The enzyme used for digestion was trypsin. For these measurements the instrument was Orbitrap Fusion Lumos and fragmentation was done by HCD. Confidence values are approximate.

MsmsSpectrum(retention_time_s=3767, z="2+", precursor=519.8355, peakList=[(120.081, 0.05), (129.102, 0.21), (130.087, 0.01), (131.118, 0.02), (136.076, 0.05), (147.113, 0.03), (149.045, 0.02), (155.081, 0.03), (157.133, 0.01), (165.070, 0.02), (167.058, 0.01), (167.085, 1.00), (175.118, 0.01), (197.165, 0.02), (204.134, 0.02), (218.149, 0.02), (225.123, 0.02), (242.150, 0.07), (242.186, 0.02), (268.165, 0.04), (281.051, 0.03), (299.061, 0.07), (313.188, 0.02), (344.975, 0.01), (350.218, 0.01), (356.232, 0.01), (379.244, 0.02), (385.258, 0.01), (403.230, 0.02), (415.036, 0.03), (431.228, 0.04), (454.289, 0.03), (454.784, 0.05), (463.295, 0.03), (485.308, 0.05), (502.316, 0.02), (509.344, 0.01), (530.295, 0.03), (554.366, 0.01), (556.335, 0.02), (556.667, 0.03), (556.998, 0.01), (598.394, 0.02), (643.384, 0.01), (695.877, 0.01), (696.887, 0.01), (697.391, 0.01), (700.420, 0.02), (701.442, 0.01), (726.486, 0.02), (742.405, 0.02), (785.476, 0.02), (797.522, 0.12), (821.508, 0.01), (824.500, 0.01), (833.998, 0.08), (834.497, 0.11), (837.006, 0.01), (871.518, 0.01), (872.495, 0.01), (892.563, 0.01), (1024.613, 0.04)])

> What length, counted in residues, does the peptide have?
Peptide length = 10 residues.

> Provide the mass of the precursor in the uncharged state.
1037.656 Da, where the mass equals 2 times (m/z − 1.00728).

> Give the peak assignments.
{"y1 +K": 147.113, "y2 +A": 218.149, "y5 +PGI": 485.308, "y6 +L": 598.394, "y7 +K": 726.486, "y8 +A": 797.522, "y9 2+ +Q": 463.295, "b2 +IQ": 242.150, "b3 +A": 313.188, "b5 +KL": 554.366, "b9": 892.563, "y1-H2O": 129.102, "y1-NH3": 130.087, "y9-NH3 2+": 454.784, "b2-NH3": 225.123}

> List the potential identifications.
IQAKLPGIAK
Chance of being right: 99%